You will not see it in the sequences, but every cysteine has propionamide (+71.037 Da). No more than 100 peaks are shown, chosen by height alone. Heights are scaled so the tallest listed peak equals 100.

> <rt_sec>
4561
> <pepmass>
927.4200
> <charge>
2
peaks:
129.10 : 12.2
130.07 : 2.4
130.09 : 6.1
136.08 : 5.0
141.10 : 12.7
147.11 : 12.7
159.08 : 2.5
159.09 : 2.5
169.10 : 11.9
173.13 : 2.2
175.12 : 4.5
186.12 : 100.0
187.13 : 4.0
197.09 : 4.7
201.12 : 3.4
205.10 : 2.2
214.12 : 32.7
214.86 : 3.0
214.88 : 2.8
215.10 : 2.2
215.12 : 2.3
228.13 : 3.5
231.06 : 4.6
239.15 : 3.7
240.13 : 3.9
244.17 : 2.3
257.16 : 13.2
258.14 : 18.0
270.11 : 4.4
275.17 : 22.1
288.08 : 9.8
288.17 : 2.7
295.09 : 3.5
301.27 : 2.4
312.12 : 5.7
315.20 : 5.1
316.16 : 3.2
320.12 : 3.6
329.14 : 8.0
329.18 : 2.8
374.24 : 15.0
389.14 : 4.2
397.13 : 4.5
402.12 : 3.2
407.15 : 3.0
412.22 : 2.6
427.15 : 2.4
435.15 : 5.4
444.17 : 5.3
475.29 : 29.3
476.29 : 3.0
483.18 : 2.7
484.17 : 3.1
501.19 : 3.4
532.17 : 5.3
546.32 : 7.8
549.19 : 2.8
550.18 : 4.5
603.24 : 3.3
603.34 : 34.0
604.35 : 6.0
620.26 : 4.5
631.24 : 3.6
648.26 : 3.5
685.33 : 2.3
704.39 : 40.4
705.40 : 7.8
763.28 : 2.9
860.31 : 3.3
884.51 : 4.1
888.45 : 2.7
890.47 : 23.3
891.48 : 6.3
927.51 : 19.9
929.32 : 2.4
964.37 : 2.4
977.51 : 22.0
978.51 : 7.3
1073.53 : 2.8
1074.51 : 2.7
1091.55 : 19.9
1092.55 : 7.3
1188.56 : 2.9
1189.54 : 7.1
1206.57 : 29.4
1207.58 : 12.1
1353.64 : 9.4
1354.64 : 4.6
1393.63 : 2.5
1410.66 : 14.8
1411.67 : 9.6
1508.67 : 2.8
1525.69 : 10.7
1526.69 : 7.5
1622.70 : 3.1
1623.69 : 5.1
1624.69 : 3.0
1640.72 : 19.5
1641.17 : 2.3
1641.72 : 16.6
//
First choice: NVDDGFDNSWTGATVQK
Chance of being right: 99%
Not ruled out: nothing close
Mods: none
Elemental formula: C79H116N22O30
Monoisotopic mass: 1852.8228 Da
Share of listed intensity explained: 83%
Cleavages seen: 15 of 16
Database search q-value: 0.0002
Fragment matches:
129.10: y1-H2O
130.09: y1-NH3
147.11: y1
159.08: int(TG)
159.09: Imm-W
173.13: int(TV-CO)
186.12: a2
187.13: a2 M+1
197.09: b2-NH3
201.12: int(TV)
205.10: int(GF)
214.12: b2
215.10: int(VD)
228.13: int(VQ)
231.06: int(DD)
257.16: y2-H2O
258.14: y2-NH3
275.17: y2
288.08: int(DDG)
312.12: b3-NH3
320.12: int(DGF)
329.14: b3
329.18: int(TVQ)
374.24: y3
427.15: b4-NH3
435.15: int(DDGF)
444.17: b4
475.29: y4
476.29: y4 M+1
483.18: b5-H2O
484.17: b5-NH3
501.19: b5
546.32: y5
603.34: y6
604.35: y6 M+1
631.24: b6-NH3
648.26: b6
704.39: y7
705.40: y7 M+1
763.28: b7
860.31: b8-NH3
890.47: y8
891.48: y8 M+1
964.37: b9
977.51: y9
978.51: y9 M+1
1073.53: y10-H2O
1074.51: y10-NH3
1091.55: y10
1092.55: y10 M+1
1188.56: y11-H2O
1189.54: y11-NH3
1206.57: y11
1207.58: y11 M+1
1353.64: y12
1354.64: y12 M+1
1393.63: y13-NH3
1410.66: y13
1411.67: y13 M+1
1508.67: y14-NH3
1525.69: y14
1526.69: y14 M+1
1622.70: y15-H2O
1623.69: y15-NH3
1624.69: y15-NH3 M+1
1640.72: y15
1641.72: y15 M+1

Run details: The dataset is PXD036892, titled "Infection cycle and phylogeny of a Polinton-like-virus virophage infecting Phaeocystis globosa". The study isolates and characterises a virophage (PgVV-14T) that co-infects the alga Phaeocystis globosa together with the giant virus PgV-14T. Proteomics was done on purified viral particles, a virophage-only lysate, and infected versus control cells at early, middle and late infection (4, 6 and 8 h). Sample details: method: Q Exactive HF. Proteins were subjected to digestion with trypsin. Method used for fragmentation: HCD.